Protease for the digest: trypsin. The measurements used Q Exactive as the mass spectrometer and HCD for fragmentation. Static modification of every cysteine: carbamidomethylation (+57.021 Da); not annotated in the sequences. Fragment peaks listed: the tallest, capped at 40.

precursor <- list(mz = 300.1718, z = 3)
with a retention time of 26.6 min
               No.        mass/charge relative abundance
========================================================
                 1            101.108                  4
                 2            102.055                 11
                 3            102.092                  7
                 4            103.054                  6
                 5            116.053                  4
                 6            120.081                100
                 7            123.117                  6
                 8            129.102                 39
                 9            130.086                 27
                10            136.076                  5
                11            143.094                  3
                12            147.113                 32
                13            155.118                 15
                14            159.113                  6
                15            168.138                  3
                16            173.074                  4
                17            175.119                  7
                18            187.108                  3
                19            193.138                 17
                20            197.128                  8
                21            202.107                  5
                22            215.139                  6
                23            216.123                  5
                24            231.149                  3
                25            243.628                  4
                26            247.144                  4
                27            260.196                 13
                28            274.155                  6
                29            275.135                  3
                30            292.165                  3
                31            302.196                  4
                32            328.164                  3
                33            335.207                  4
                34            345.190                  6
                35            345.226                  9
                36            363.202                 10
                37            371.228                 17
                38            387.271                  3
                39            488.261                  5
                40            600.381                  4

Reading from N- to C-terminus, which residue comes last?
Lysine, symbol K.

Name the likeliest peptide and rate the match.
KYAFELK
Assignment confidence: 0.95

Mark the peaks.
101.108 [a1], 102.055 [imm. E], 120.081 [imm. F], 129.102 [y1-H2O], 130.086 [y1-NH3], 136.076 [imm. Y], 147.113 [y1], 260.196 [y2], 274.155 [b2-H2O], 275.135 [b2-NH3], 292.165 [b2], 335.207 [a3], 345.190 [b3-H2O], 363.202 [b3], 371.228 [y3-H2O]

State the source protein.
Complement component C9 (C9, P02748, Homo sapiens), residues 435 to 441 (not unique: other genes encoding it, 1).